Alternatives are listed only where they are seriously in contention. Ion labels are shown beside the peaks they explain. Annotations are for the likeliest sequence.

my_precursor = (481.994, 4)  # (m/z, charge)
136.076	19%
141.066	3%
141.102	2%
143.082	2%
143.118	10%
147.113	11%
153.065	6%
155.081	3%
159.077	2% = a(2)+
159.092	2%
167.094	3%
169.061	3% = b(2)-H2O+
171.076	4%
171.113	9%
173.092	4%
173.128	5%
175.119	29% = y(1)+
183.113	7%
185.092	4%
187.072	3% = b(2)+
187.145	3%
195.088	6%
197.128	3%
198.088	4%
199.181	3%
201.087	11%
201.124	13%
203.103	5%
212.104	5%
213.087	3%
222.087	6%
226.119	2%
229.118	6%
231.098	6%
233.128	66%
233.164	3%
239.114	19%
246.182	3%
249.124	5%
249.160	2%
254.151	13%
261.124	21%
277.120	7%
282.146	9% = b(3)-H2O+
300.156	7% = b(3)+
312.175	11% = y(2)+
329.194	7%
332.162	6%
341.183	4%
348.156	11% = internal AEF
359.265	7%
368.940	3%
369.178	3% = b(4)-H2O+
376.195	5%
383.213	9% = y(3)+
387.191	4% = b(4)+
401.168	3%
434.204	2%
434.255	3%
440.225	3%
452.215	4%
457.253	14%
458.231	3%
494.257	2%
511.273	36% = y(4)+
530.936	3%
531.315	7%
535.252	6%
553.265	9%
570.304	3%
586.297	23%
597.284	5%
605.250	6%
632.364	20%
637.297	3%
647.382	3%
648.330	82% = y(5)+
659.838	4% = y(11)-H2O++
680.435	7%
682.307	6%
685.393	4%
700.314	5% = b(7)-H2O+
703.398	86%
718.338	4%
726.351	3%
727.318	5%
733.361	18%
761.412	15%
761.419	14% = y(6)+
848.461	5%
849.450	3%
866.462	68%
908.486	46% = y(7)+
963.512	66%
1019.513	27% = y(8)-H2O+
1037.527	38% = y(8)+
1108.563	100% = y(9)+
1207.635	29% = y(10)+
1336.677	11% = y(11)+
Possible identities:
- EGISTTEVAEFIHQAHR: 99%
PTMs: none
Molecular formula: C83H129N25O28
Monoisotopic mass: 1923.9439 Da
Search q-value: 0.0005
Precursor neutral mass: 1923.947 Da

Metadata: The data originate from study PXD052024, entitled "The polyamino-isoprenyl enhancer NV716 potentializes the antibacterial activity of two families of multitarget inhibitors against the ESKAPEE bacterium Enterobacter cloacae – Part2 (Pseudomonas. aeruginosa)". Sample origin: Pseudomonas aeruginosa BWHPSA046. Proteins were digested with trypsin. MS used: Q Exactive Plus. These are deconvoluted peaks, so an ion of higher charge, the precursor included, can appear at its 1+ m/z.